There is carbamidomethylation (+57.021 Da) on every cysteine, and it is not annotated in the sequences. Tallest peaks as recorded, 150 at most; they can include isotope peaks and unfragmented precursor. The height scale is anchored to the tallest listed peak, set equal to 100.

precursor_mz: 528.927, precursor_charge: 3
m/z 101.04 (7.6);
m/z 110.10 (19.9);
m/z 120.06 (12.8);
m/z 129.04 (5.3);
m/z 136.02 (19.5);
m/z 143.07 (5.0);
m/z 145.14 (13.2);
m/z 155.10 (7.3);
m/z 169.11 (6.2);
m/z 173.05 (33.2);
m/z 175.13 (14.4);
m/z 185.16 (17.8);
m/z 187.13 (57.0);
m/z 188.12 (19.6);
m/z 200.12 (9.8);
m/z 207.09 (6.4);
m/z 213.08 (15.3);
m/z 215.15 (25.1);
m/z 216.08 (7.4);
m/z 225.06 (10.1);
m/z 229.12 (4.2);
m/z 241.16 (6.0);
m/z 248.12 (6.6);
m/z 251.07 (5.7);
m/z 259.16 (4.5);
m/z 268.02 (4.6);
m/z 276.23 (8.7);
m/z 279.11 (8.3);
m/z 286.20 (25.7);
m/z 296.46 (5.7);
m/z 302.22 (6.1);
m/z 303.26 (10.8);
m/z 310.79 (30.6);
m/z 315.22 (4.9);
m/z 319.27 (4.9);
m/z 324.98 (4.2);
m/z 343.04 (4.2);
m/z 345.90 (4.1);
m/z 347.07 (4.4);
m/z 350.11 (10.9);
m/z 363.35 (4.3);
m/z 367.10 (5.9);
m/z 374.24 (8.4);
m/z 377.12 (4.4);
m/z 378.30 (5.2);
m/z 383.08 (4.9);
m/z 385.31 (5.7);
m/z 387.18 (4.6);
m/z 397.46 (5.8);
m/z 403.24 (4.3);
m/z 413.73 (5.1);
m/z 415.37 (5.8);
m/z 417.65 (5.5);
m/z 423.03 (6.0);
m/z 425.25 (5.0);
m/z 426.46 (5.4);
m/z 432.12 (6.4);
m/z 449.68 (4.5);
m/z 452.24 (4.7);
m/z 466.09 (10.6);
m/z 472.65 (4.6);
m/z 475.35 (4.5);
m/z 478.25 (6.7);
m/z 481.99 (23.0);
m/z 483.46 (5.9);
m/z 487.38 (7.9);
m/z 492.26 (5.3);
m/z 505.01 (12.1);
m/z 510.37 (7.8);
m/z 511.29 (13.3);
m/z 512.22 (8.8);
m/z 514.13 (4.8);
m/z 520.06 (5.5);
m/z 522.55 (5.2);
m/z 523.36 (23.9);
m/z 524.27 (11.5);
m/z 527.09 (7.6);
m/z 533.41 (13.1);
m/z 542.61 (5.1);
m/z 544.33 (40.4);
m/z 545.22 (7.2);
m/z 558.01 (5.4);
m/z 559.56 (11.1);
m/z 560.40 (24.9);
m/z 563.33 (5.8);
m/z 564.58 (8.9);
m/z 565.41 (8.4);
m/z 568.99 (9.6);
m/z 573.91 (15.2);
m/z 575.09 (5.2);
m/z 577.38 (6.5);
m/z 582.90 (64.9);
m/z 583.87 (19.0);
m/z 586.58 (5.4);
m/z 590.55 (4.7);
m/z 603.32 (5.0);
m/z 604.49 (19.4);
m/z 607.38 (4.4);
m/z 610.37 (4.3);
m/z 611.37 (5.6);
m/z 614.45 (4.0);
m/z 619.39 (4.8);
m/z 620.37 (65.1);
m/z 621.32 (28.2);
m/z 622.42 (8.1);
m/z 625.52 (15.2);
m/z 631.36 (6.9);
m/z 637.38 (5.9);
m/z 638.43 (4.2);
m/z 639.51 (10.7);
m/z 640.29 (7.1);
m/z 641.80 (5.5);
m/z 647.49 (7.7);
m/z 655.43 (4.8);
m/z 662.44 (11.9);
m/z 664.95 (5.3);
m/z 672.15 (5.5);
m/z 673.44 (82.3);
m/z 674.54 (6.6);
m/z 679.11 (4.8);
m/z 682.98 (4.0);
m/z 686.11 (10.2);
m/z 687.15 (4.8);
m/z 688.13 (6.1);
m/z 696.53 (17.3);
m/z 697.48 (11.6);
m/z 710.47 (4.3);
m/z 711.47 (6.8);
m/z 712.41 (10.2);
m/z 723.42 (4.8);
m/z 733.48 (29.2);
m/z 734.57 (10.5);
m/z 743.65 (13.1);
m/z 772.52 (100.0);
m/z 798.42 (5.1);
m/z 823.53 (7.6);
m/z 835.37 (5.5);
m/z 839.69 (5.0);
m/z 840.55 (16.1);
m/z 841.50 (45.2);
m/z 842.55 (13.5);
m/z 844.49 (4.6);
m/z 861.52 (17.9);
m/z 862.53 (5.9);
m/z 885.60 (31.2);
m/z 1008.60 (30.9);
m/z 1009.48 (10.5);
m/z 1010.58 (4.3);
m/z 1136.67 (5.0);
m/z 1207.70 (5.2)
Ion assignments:
ion	m/z
immonium F	120.06
immonium Y	136.02
y1+	175.13
a2+	187.13
b2+	215.15
y2-NH3+	286.20
y2+	303.26
a3+	350.11
b3+	378.30
y8++	505.01
parent-H2O+++	523.36
y4+	533.41
y9++	568.99
y10++	604.49
y5+	662.44
y11++	686.11
y6+	733.48
y6+ 13C	734.57
y12++	743.65
y7+	861.52
y7+ 13C	862.53
y8+	1008.60
y8+ 13C	1009.48
y9+	1136.67
y10+	1207.70
Rank 1: VDYAQFQAETEKR
ID confidence: 99%
Modified residues: none | Molecular formula: C69H105N19O24 | Intensity explained: 23% | Backbone bonds with an ion: 11 of 12 | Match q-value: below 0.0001 | Protein: Uncharacterized protein (TGME49_225340, S8EUD9) | Protein's organism: Toxoplasma gondii | Observed mass: 1583.759 Da | Order not fixed by the main ion series: T10-E11

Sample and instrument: The sample under study is from Toxoplasma gondii. Protein digestion was performed with trypsin. Recorded on Orbitrap Eclipse. MS2 resolution: low (0.5 m/z tolerance).